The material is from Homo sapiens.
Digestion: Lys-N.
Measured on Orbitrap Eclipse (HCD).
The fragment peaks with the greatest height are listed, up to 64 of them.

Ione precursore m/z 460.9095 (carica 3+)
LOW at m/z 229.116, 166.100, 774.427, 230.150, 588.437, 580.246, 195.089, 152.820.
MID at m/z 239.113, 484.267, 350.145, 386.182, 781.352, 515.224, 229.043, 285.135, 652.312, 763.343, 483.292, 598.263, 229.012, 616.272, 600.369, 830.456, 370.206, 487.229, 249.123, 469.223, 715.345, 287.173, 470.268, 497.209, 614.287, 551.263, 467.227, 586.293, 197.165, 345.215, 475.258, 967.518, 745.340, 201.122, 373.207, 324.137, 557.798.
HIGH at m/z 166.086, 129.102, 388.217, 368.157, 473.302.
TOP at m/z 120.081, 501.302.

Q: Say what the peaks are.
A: {"120.081": "imm(F)", "501.302": "b5", "166.086": "y1", "388.217": "b4", "368.157": "ETH internal", "239.113": "TH internal", "484.267": "b9^2+", "350.145": "ETH-H2O internal", "386.182": "THF internal", "781.352": "y6", "515.224": "ETHF internal", "285.135": "HF internal", "652.312": "y5", "763.343": "y6-H2O", "483.292": "b5-H2O", "600.369": "b6", "830.456": "b8", "370.206": "b4-H2O", "487.229": "THFT internal", "249.123": "y2-H2O", "551.263": "y4", "467.227": "VETH internal", "475.258": "b9-H2O^2+", "967.518": "b9", "201.122": "VE-CO internal", "373.207": "TTGI internal", "557.798": "b10^2+", "229.116": "VE internal", "166.100": "b3^2+", "230.150": "b2"}

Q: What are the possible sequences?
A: KTTGIVETHFTF (99%)

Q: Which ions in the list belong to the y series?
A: y1, y4, y5 and y6.

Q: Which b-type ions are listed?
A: b2, b3, b4, b5, b6, b8, b9 and b10.

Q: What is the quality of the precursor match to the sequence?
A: A theoretical m/z of 460.9101 puts the error at -1.3 ppm.

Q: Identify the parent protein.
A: Guanine nucleotide-binding protein G(i) subunit alpha-3 (GNAI3, P08754), residues 180 to 191 (other genes whose proteins hold it: 3).